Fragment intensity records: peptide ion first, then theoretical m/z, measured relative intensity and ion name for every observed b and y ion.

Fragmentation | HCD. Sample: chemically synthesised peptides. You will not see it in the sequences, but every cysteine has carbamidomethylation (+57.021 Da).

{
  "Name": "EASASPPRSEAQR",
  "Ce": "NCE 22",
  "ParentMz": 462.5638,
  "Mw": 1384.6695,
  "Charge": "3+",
  "mass_to_charge": [201.087, 422.225, 470.752, 514.268, 549.786, 593.302, 628.821],
  "I": [4, 5, 100, 68, 16, 37, 3],
  "ion": ["b2", "y7++", "y8++", "y9++", "y10++", "y11++", "y12++"]
}

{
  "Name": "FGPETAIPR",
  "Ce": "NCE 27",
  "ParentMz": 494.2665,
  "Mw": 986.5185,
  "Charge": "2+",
  "mass_to_charge": [175.119, 205.097, 272.172, 385.256, 392.222, 420.732, 431.193, 456.293, 557.341, 686.383, 783.436, 840.457],
  "I": [1, 5, 12, 7, 100, 11, 2, 14, 29, 10, 9, 10],
  "ion": ["y1", "b2", "y2", "y3", "y7++", "y8++", "b4", "y4", "y5", "y6", "y7", "y8"]
}

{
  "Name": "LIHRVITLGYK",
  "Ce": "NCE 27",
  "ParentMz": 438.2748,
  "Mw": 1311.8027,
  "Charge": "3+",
  "mass_to_charge": [147.113, 227.175, 260.671, 310.176, 310.206, 366.748, 367.198, 475.295, 480.282, 502.324, 520.335, 543.825, 581.329, 600.367, 619.404, 694.413, 793.482, 1003.641],
  "I": [8, 4, 3, 2, 4, 2, 5, 5, 3, 2, 2, 100, 7, 25, 3, 2, 2, 3],
  "ion": ["y1", "b2", "b4++", "y2", "b5++", "b6++", "y3", "y8++", "y4", "b9++", "b4", "y9++", "y5", "y10++", "b5", "y6", "y7", "b9"]
}